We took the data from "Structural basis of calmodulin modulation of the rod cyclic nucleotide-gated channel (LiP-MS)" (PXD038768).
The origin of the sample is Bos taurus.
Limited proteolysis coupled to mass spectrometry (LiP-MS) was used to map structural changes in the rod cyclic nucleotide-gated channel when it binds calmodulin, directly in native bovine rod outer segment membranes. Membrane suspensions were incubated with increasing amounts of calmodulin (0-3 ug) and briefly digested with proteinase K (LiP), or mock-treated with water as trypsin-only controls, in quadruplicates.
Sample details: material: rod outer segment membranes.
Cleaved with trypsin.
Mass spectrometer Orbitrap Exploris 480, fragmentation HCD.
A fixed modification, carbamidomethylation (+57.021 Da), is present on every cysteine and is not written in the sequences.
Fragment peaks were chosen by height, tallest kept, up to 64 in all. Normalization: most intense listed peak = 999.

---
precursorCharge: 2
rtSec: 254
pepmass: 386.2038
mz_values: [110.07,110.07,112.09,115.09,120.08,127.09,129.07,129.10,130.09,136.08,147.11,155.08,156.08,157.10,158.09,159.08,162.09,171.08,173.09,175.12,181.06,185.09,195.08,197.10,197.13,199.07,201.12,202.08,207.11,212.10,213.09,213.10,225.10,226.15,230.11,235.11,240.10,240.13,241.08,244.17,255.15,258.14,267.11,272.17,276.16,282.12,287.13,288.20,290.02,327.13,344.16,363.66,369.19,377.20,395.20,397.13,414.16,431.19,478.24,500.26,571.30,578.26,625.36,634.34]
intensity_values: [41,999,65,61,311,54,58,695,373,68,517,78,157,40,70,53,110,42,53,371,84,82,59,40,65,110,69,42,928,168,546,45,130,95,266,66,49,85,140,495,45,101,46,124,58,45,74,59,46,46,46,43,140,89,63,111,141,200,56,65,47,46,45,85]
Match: HSGLTEK 99%
Mods: none; Calculated monoisotopic mass: 770.3923 Da; Error: +1.0 ppm; Intensity explained: 34%; Cleavages seen: 6 of 6; Protein's organism: Bos taurus; Observed mass: 770.393 Da; Specificity: one end was not made by the enzyme; Order taken from the database: none
Fragment matches: 147.11 -> y1, 276.16 -> y2, 377.20 -> y3, 634.34 -> y6, 225.10 -> b2, 282.12 -> b3, 395.20 -> b4, 129.10 -> y1-H2O, 130.09 -> y1-NH3, 258.14 -> y2-H2O, 478.24 -> b5-H2O, 197.10 -> a2, 110.07 -> imm(H)